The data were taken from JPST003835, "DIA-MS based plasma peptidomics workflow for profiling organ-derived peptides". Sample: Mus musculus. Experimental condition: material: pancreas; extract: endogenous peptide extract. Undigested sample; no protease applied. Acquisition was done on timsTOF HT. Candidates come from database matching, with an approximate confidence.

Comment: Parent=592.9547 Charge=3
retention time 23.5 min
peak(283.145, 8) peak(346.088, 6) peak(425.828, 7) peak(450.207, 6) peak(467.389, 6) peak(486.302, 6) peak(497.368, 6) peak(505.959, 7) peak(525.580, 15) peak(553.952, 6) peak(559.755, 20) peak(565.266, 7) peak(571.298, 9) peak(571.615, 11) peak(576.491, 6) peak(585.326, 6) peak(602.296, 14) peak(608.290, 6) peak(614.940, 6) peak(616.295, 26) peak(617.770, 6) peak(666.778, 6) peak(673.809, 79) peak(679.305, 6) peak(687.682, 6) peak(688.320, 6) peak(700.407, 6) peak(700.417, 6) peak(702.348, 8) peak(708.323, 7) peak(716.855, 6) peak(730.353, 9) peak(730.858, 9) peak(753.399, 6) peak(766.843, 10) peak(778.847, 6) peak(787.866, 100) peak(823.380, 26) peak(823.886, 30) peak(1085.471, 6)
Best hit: TVKSDNKDDDIDIDAI
Conf.: good, 90%
Modified residues: none; Formula: C73H121N19O32; Calculated mass: 1775.8425 Da; Precursor error: -0.1 ppm; Matched intensity: 58%; Protein: Eukaryotic translation initiation factor 5 (Eif5, P59325); Taxon: Mus musculus; Order not shown by the fragments: T1-D10
Labelled peaks:
peak(283.145, 8)[?] peak(346.088, 6)[internal-DDD] peak(425.828, 7)[?] peak(450.207, 6)[?] peak(467.389, 6)[?] peak(486.302, 6)[?] peak(497.368, 6)[?] peak(505.959, 7)[?] peak(525.580, 15)[?] peak(553.952, 6)[?] peak(559.755, 20)[b10++] peak(565.266, 7)[?] peak(571.298, 9)[?] peak(571.615, 11)[?] peak(576.491, 6)[?] peak(585.326, 6)[?] peak(602.296, 14)[?] peak(608.290, 6)[?] peak(614.940, 6)[?] peak(616.295, 26)[b11++] peak(617.770, 6)[?] peak(666.778, 6)[?] peak(673.809, 79)[b12++] peak(679.305, 6)[?] peak(687.682, 6)[?] peak(688.320, 6)[?] peak(700.407, 6)[?] peak(700.417, 6)[?] peak(702.348, 8)[?] peak(708.323, 7)[?] peak(716.855, 6)[?] peak(730.353, 9)[b13++] peak(730.858, 9)[b13++ isotope] peak(753.399, 6)[?] peak(766.843, 10)[?] peak(778.847, 6)[?] peak(787.866, 100)[b14++] peak(823.380, 26)[b15++] peak(823.886, 30)[b15++ isotope] peak(1085.471, 6)[?]